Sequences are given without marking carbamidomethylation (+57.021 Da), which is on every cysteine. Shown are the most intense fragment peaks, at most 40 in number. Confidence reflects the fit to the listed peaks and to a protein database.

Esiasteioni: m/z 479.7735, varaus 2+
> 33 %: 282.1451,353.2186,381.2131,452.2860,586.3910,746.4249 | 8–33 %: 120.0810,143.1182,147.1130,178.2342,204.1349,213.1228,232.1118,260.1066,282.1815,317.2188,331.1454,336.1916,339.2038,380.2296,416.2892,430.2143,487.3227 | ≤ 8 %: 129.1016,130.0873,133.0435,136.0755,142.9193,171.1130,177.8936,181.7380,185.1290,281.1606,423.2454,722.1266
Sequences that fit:
1. [+42.0106]-AVCVAVIGK [0.99]
Mods: acetylation on the N-terminus
Calculated monoisotopic mass: 957.5317 Da
Intensity explained: 39%
Bonds covered: 8 of 8
Residues whose order the peaks leave open: none
Assignments: 129.1016 [y1-H2O] | 130.0873 [y1-NH3] | 133.0435 [imm C(cam)] | 147.1130 [y1] | 185.1290 [a2] | 204.1349 [y2] | 213.1228 [b2] | 317.2188 [y3] | 331.1454 [internal CVA] | 416.2892 [y4] | 423.2454 [y8^2] | 430.2143 [internal VCVA] | 487.3227 [y5] | 586.3910 [y6] | 746.4249 [y7]

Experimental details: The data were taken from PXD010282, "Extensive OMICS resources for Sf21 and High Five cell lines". Species in the dataset: Spodoptera frugiperda and Trichoplusia ni. Experimental condition: strain: High Five; material: cells; extract: tryptic peptides, high pH reversed-phase prefractionated; method: MaxQuant Andromeda peak list, HCD FTMS. Proteolysis: trypsin. These are deconvoluted peaks, so an ion of higher charge, the precursor included, can appear at its 1+ m/z.